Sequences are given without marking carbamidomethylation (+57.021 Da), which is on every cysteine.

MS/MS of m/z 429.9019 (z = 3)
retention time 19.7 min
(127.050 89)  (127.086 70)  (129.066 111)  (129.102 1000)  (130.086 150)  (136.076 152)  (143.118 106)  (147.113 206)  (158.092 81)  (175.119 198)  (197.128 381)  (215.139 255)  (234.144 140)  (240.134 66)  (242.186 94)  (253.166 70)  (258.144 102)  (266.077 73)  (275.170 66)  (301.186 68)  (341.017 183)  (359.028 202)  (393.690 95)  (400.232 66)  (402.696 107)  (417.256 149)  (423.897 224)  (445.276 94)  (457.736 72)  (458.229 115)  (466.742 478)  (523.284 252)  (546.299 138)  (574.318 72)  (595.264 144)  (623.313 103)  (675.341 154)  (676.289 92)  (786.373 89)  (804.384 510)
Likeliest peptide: EILKEQ[Deamidated]ENRK (99%)
PTMs: deamidation on Q6; Backbone bonds with an ion: 7 of 9; Protein: Parkinson disease protein 7 (PARK7, Q99497); Location: 90-99; Neutral mass: 1286.684 Da
Identified fragments:
  129.102 y1-H2O
  130.086 y1-NH3
  147.113 y1
  215.139 a2
  234.144 b4-NH3^2
  240.134 internal-KE-H2O
  242.186 internal-LK
  258.144 internal-KE
  393.690 y6-H2O^2
  400.232 y3-NH3
  402.696 y6^2
  417.256 y3
  423.897 p-H2O^3
  457.736 y7-H2O^2
  458.229 y7-NH3^2
  466.742 y7^2
  523.284 y8^2
  546.299 y4
  675.341 y5
  786.373 y6-H2O
  804.384 y6

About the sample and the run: Sample origin: Homo sapiens. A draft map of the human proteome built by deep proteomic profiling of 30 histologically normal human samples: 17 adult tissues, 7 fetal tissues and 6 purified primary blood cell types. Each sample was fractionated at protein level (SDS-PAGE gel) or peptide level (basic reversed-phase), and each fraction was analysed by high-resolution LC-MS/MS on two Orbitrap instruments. The sample: clinical group: histologically normal; time: adult; material: platelets; extract: SDS-PAGE gel protein fractionation; method: gel fractionation, LTQ Orbitrap Elite; fraction: 19. The peptides come from proteins digested with trypsin. Spectra were acquired by HCD fragmentation.